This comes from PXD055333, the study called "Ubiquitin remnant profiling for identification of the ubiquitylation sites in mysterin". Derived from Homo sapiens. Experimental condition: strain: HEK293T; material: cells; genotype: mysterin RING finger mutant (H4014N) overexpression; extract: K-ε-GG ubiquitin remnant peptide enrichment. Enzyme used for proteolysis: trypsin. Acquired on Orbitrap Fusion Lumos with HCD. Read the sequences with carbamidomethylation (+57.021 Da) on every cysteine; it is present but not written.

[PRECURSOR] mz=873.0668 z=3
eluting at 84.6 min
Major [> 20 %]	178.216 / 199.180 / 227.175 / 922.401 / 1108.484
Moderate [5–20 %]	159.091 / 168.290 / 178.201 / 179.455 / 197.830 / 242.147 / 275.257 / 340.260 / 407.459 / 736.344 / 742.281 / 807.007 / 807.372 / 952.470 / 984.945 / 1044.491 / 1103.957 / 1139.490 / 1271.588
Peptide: LLLAGYDDFNCNIWDAM(ox)K(gg)GDR (prob. 0.90)
Elemental formula: C113H169N31O37S2 | Matched intensity: 56% | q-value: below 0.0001 | Source protein: Guanine nucleotide-binding protein G(I)/G(S)/G(T) subunit beta-2 (GNB2, P62879) | Residues: 284-304 | Organism: Homo sapiens | Neutral mass: 2616.179 Da | Stretches of unproven order: G5-I13, M17-R21
Explained peaks:
mz,ion
736.344,y5
807.372,y6
922.401,y7
1108.484,y8
1103.957,y17²⁺
1139.490,y18²⁺
227.175,b2
340.260,b3
1044.491,y8-CH4SO
199.180,a2
159.091,Imm-W